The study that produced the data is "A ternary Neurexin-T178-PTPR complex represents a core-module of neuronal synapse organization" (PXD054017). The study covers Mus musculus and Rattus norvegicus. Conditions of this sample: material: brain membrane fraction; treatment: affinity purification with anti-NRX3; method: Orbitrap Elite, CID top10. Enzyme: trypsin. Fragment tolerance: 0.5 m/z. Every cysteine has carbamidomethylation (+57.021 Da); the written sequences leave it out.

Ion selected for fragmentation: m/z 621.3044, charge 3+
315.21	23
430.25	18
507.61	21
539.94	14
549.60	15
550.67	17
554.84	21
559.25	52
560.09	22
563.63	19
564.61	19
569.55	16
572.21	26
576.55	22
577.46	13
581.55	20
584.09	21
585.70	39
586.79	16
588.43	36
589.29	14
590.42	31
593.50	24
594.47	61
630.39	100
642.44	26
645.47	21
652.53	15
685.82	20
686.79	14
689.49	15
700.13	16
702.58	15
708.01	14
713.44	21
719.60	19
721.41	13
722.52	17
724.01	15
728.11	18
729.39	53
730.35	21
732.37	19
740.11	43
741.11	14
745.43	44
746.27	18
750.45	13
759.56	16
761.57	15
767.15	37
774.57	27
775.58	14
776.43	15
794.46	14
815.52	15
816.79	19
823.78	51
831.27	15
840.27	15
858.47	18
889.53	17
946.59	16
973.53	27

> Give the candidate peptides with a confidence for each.
SKNPWYIDEVAEDPAK
Assignment confidence: 99%
Also possible: none close

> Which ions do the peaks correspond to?
630.39: y_6, 729.39: y_7, 559.25: y_5, 823.78: y_14^2+, 767.15: y_13^2+, 973.53: y_9, 774.57: b_13^2+, 315.21: y_3, 560.09: y_5 13C, 730.35: y_7 13C, 430.25: y_4, 858.47: y_8, 889.53: b_7, 776.43: b_6, 652.53: b_11^2+

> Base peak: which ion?
m/z 630.39 is due to y_6, that is, the last 6 residues (AEDPAK), charge 1+.

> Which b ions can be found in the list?
b6, b7, b11 and b13.

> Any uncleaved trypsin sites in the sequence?
Missed after K2; count 1.

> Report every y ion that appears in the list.
y3, y4, y5, y6, y7, y8, y9, y13 and y14.